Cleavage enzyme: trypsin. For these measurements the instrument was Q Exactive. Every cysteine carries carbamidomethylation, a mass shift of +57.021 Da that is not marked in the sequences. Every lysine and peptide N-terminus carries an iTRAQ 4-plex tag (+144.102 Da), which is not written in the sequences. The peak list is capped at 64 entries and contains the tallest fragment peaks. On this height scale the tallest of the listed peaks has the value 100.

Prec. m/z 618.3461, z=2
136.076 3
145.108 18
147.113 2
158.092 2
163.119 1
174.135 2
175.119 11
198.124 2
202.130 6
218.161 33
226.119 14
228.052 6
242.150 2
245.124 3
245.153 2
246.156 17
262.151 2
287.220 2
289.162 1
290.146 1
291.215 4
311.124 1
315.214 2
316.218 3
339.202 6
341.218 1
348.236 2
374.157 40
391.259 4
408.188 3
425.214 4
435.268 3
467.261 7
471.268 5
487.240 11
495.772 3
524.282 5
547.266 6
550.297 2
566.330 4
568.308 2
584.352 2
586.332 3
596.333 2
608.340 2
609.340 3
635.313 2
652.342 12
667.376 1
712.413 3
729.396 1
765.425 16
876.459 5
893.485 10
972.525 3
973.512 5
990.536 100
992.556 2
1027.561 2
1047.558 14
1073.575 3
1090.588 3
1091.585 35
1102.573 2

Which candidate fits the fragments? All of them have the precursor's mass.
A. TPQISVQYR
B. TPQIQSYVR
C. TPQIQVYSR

C
Ion matches (b and y): 9 for A, 11 for B and 13 for C.

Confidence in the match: high
Marked peaks: 136.076 (imm(Y)); 145.108 (cleaved tag); 158.092 (y1-NH3); 175.119 (y1); 198.124 (PQ-CO internal); 218.161 (a1); 226.119 (PQ internal); 242.150 (QI internal); 245.124 (y2-NH3); 246.156 (b1); 262.151 (y2); 315.214 (a2); 339.202 (PQI internal); 341.218 (IQV internal); 408.188 (y3-NH3); 425.214 (y3); 467.261 (PQIQ internal); 471.268 (b3); 495.772 (y8++); 524.282 (y4); 566.330 (PQIQV internal); 584.352 (b4); 609.340 (parent-H2O++); 635.313 (y5-NH3); 652.342 (y5); 712.413 (b5); 729.396 (PQIQVY internal); 765.425 (y6); 876.459 (y7-NH3); 893.485 (y7); 972.525 (y8-H2O); 973.512 (y8-NH3); 990.536 (y8)